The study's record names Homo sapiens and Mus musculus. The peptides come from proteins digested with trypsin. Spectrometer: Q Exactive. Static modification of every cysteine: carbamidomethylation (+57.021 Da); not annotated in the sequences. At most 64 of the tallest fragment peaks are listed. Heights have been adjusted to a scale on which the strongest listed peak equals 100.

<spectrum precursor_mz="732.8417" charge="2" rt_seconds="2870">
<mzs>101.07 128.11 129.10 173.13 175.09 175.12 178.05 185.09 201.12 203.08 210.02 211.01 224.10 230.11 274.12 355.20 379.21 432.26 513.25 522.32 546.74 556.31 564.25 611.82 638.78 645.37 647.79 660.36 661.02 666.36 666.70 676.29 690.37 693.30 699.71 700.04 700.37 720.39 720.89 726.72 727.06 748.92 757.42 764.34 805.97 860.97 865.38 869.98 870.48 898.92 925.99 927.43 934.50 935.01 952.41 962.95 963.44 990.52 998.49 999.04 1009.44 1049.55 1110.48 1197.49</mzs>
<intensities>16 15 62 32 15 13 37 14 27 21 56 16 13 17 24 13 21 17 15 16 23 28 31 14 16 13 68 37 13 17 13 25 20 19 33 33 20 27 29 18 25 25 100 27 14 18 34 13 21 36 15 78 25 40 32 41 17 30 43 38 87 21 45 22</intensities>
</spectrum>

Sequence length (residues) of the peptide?
Its length is 14 residues.

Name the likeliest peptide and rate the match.
1. LGPSTGSTAETQCR, probability 0.99

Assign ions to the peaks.
175.12 [y1], 564.25 [y4], 693.30 [y5], 764.34 [y6], 865.38 [y7], 952.41 [y8], 1009.44 [y9], 1110.48 [y10], 1197.49 [y11], 647.79 [y12++], 676.29 [y13++], 355.20 [b4], 546.74 [y10-H2O++], 638.78 [y12-H2O++], 101.07 [Q immonium]